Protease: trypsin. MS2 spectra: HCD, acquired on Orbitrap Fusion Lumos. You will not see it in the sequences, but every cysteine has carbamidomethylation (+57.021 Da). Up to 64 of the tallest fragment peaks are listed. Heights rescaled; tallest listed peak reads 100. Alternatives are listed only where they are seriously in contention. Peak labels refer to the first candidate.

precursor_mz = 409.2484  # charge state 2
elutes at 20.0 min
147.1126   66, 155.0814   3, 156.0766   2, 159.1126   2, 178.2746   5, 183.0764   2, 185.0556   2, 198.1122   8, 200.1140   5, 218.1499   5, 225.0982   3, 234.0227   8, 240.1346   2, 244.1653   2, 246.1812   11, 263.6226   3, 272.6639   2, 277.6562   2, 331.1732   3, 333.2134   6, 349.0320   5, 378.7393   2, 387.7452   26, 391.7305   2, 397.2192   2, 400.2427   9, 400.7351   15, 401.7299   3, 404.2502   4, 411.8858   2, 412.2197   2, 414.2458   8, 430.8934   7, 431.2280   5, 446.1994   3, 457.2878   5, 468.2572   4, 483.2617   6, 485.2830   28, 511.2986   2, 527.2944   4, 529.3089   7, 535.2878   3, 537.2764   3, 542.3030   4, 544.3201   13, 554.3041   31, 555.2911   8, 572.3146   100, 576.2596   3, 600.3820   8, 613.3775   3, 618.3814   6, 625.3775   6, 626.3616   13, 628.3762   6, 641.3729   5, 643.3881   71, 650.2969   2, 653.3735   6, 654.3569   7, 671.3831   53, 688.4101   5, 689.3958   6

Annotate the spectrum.
b5 at 572.3146; a6 at 643.3881; y1 at 147.1126; b6 at 671.3831; b5-H2O at 554.3041; b4 at 485.2830; precursor-NH3++ at 400.7351; a5 at 544.3201; y2 at 246.1812; precursor-H2O++ at 400.2427; b5-NH3 at 555.2911; b3 at 414.2458; b6-NH3 at 654.3569; y6 at 618.3814; y3 at 333.2134; b6-H2O at 653.3735; a4 at 457.2878; b1 at 200.1140; y4 at 404.2502; b4-NH3 at 468.2572; b3-NH3 at 397.2192; b5-H2O++ at 277.6562

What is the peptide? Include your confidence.
* [+43.0058]-RTLASVK 90%

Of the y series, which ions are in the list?
y1, y2, y3, y4 and y6.